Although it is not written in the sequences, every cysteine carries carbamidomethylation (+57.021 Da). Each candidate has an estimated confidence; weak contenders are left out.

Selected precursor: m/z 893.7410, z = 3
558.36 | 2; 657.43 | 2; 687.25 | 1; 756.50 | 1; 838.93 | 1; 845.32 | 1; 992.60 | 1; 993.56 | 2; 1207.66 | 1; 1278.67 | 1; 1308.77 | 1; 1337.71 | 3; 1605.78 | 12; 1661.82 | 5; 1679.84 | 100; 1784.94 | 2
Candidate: LEEQDDDPTDNEAGCSFVVGLIQK
ID confidence: fairly confident
Other candidates: none close
Calculated mass: 2678.2018 Da | Precursor mass error: -0.2 ppm | Matched intensity: 6% | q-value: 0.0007 | Observed mass: 2678.201 Da | Order not shown by the fragments: L1-D7, P8-A13, G14-F17, G20-K24
Fragment assignments: 558.36 y5 | 657.43 y6 | 1207.66 y11 | 756.50 y7 | 845.32 b7

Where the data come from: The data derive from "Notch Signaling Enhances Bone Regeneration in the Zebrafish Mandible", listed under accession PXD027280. Source organism: Danio rerio. Sample conditions: material: regenerating mandible tissue. The protein sample was treated with trypsin for digestion. The mass spectrometer was Q Exactive HF. Fragment m/z values are singly charged equivalents where a charge could be assigned, and as recorded otherwise.